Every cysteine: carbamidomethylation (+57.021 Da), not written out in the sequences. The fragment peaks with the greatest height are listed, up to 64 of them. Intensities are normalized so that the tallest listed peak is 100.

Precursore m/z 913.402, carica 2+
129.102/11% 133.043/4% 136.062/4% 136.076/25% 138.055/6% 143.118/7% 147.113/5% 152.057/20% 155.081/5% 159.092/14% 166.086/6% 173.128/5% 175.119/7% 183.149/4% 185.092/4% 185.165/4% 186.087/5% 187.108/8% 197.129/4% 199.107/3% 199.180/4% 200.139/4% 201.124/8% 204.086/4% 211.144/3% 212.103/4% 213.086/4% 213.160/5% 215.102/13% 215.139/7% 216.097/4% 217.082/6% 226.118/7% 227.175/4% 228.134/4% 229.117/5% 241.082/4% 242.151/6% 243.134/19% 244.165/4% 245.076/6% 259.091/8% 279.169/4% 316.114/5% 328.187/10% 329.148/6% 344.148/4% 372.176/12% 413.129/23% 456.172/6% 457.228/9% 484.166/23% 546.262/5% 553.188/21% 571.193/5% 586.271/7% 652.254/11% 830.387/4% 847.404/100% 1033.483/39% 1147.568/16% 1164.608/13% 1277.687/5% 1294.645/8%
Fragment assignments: 175.119 y1, 546.262 y5, 847.404 y8, 1033.483 y9, 245.076 b2, 316.114 b3, 217.082 a2, 133.043 imm(C(cam)), 159.092 imm(W)
Top candidate: DEAGCFLWPGFGENAR - fairly high, 90%
Chemical formula: C81H112N22O25S
Theoretical neutral mass: 1824.7890 Da
Cleavages seen: 6 of 15
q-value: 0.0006
Measured neutral mass: 1824.789 Da
Order taken from the database: D1-E2, G4-L7, P9-F11, G12-A15

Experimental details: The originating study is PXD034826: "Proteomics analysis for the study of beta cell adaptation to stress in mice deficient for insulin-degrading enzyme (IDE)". The sample derives from Mus musculus. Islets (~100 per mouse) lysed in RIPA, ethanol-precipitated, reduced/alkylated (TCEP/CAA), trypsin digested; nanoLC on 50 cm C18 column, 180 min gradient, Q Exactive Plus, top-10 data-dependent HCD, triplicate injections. Experimental condition: strain: NOD; material: pancreatic islets. Proteins were cut into peptides with trypsin. The peak lists were processed by MaxQuant, which moves fragments of known charge to their 1+ m/z.